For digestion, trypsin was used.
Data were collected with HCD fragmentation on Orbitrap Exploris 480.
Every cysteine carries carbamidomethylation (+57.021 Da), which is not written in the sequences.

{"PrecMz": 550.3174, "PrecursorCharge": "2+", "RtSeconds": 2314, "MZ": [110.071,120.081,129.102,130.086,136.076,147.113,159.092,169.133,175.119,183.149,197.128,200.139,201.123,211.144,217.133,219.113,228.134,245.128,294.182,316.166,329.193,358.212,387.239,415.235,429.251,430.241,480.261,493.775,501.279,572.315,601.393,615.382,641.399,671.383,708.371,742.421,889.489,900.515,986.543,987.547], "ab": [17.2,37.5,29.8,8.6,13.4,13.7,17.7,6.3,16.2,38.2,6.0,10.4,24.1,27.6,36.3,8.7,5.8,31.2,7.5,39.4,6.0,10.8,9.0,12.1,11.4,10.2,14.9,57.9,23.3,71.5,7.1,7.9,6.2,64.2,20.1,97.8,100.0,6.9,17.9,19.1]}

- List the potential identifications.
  {"LPFAVAATGPR": "almost certain, 99%"}

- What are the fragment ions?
  m/z 175.119: y1 +R
m/z 329.193: y3 +GP
m/z 430.241: y4 +T
m/z 501.279: y5 +A
m/z 572.315: y6 +A
m/z 671.383: y7 +V
m/z 742.421: y8 +A
m/z 889.489: y9 +F
m/z 986.543: y10 +P
m/z 493.775: y10++
m/z 211.144: b2 +LP
m/z 358.212: b3 +F
m/z 429.251: b4 +A
m/z 183.149: a2
m/z 217.133: internal PF-CO
m/z 219.113: internal FA
m/z 245.128: internal PF
m/z 316.166: internal PFA
m/z 415.235: internal PFAV
m/z 120.081: imm F
m/z 987.547: y10 13C